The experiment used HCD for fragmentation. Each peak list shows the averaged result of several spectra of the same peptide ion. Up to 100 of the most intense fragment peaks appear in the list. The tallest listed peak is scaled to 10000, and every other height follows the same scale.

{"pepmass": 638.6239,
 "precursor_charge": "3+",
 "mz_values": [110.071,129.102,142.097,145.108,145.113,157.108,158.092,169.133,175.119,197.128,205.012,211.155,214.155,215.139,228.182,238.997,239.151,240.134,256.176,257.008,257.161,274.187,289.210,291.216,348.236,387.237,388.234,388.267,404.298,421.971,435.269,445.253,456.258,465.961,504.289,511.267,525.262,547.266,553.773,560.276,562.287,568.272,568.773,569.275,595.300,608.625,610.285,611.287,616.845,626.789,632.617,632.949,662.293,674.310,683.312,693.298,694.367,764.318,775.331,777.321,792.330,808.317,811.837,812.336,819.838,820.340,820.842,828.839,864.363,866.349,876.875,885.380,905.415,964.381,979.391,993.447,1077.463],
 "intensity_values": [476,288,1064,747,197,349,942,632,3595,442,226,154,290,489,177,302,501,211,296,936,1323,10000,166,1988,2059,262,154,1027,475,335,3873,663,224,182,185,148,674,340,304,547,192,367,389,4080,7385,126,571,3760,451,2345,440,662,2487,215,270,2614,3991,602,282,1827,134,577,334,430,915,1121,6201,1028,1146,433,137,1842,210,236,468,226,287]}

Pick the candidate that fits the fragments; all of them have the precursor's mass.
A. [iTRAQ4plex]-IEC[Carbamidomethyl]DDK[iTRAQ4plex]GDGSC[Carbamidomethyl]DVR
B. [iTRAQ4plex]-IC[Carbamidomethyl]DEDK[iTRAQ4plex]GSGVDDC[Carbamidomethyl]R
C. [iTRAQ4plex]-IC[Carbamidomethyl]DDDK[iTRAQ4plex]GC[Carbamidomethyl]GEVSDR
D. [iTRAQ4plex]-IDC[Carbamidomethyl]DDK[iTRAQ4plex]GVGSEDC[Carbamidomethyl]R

The answer is A. Series b and y, matched ions: 17 for A, 9 for B, 4 for C and 2 for D.

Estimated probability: 99%
Matched peaks: intact tag (145.108); y1-H2O (157.108); y1-NH3 (158.092); y1 (175.119); y2-H2O (256.176); y2-NH3 (257.161); y2 (274.187); b2 (387.237); internal DK[iTRAQ4plex] (388.234); internal DK[iTRAQ4plex]G (445.253); b6++ (525.262); b3 (547.266); b7++ (553.773); internal DDK[iTRAQ4plex]G (560.276); y9++ (569.275); b8++ (611.287); y10++ (626.789); precursor-H2O+++ (632.617); precursor-NH3+++ (632.949); b4 (662.293); b10-H2O++ (674.310); b10++ (683.312); y6 (693.298); y12++ (764.318); b5 (777.321); y7 (808.317); b12-H2O++ (811.837); b12-NH3++ (812.336); y13-H2O++ (819.838); y13-H2O++ iso1 (820.340); b12++ (820.842); y13++ (828.839)